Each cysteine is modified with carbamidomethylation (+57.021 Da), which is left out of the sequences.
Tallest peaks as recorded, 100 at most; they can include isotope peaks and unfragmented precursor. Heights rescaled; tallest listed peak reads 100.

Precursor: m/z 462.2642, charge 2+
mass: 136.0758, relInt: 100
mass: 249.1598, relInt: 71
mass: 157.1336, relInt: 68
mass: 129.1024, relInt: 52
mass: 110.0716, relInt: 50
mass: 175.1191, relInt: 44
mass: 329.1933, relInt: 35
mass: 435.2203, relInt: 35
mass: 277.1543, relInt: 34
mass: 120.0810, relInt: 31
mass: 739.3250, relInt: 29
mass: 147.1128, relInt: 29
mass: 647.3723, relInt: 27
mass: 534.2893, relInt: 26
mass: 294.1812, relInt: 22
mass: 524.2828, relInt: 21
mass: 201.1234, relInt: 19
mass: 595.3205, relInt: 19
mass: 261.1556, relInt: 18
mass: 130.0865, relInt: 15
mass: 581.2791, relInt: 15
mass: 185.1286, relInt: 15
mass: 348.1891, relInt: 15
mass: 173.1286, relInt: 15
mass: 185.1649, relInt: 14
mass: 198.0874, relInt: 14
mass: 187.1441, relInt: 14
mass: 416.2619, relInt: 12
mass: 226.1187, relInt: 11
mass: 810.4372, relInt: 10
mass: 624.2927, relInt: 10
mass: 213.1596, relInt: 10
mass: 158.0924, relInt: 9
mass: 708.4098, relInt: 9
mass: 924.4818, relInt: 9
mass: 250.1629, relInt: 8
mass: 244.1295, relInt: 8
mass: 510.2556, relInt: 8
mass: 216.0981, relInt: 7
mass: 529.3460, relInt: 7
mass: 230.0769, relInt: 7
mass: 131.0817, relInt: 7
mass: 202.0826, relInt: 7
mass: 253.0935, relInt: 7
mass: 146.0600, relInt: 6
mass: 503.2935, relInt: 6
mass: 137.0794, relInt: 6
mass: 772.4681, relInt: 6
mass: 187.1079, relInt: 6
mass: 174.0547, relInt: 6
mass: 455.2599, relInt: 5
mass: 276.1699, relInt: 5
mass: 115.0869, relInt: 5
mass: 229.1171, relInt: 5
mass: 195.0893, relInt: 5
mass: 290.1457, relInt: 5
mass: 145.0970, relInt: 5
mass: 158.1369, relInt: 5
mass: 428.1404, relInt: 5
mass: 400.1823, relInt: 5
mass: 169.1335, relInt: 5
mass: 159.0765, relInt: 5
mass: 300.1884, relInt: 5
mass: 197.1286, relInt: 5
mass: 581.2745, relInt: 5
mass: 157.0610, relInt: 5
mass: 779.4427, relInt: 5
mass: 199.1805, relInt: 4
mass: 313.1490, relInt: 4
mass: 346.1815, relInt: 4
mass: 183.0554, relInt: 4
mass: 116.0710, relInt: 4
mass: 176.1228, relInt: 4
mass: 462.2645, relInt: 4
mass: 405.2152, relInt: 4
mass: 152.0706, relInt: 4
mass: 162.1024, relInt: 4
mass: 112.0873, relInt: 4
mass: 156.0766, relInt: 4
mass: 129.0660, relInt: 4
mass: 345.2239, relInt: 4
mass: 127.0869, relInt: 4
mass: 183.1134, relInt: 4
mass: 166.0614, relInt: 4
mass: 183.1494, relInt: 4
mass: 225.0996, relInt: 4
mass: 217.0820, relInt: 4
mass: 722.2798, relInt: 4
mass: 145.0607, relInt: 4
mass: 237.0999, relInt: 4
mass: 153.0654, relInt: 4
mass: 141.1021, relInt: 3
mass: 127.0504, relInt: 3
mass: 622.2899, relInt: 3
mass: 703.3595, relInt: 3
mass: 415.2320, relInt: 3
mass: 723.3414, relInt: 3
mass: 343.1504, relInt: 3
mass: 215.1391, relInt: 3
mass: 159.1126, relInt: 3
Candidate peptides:
1) IYIVSSNK 99%
PTMs: none; Monoisotopic mass: 922.5124 Da; Precursor error: +1.6 ppm; Share of listed intensity explained: 37%; Bonds covered: 7 of 7; Observed mass: 922.514 Da; Order not shown by the fragments: none
Interpreted peaks: 136.08 imm(Y), 249.16 a2, 129.10 y1-H2O, 435.22 y4, 277.15 b2, 147.11 y1, 647.37 y6, 534.29 y5, 261.16 y2, 130.09 y1-NH3, 348.19 y3, 810.44 y7, 250.16 a2 M+1, 244.13 y2-NH3, 137.08 imm(Y) M+1, 462.26 precursor++

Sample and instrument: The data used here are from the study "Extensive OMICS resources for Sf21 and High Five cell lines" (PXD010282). The study covers Spodoptera frugiperda and Trichoplusia ni. The sample: strain: Sf21; material: cells; extract: tryptic peptides, high pH reversed-phase prefractionated; method: MaxQuant Andromeda peak list, HCD FTMS. For digestion, trypsin was used. Fragments with a clear isotope pattern were recalculated as singly charged ions.